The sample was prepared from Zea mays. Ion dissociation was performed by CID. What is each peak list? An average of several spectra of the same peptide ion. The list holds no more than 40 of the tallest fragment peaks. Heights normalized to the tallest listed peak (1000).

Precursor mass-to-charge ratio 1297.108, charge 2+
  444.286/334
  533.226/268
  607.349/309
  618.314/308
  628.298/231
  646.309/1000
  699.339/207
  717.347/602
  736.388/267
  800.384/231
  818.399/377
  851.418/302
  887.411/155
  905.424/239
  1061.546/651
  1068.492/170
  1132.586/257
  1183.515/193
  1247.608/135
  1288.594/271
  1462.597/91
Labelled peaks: y4 (444.286) | b6 (533.226) | y5 (607.349) | a7 (618.314) | b7-18 (628.298) | b7 (646.309) | b8-18 (699.339) | b8 (717.347) | y6 (736.388) | b9-18 (800.384) | b9 (818.399) | y7 (851.418) | b10-18 (887.411) | b10 (905.424) | y9 (1061.546) | b11 (1068.492) | y10 (1132.586) | b12 (1183.515) | y11 (1247.608) | p-17^2 (1288.594)
Possible identities:
1. SSGGPFIATSYDYDAPIDEYGLVR [very high, 99%]
PTMs: none
Formula: C117H169N27O40
Monoisotopic mass: 2592.2020 Da
Intensity explained: 99%
Backbone bonds with an ion: 14 of 23
Residues the ladder does not order: S1-F6, P16-I17, G21-R24